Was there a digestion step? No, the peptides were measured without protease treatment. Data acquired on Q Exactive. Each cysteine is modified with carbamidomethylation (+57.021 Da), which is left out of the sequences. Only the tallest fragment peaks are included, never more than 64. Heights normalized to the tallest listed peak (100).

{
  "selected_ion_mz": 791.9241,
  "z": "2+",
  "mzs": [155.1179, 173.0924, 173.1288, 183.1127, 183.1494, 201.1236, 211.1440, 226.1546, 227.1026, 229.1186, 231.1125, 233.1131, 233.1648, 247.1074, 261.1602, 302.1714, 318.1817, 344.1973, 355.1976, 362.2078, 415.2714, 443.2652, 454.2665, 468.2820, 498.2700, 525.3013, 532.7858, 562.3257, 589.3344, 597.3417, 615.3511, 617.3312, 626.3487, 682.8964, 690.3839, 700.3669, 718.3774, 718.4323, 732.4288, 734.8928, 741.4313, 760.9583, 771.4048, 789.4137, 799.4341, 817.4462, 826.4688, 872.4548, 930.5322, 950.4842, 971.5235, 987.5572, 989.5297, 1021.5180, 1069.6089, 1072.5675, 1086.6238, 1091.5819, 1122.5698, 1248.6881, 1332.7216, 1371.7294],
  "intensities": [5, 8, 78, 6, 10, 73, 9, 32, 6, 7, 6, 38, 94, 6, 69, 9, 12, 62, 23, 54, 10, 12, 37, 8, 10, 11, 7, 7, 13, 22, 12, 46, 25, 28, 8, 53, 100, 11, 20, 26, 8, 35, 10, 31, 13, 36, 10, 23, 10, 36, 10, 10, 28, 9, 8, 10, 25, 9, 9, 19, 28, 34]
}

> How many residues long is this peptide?
Its length is 14 residues.

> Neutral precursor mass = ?
1581.834 Da, i.e. (m/z − 1.00728) × 2.

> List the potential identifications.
{"LFTVTAPKEVYTVD": "confident, 99%"}

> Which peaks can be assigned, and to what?
233.11,y2
233.16,a2
261.16,b2
302.17,internal TVT
344.20,b3-H2O
355.20,internal PKE
362.21,b3
443.27,b4-H2O
454.27,internal PKEV
562.33,b5
615.35,b6-H2O
617.33,internal PKEVY
718.38,internal PKEVYT
950.48,y8
987.56,b9
1021.52,y9
1069.61,b10-NH3
1086.62,b10
1122.57,y10
1332.72,b12-H2O

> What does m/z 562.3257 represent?
m/z 562.3257 is due to b5, that is, the first 5 residues (LFTVT), charge 1+.

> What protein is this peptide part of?
Programmed cell death 1 ligand 2 (Pdcd1lg2, Q9WUL5, Mus musculus), residues 20 to 33.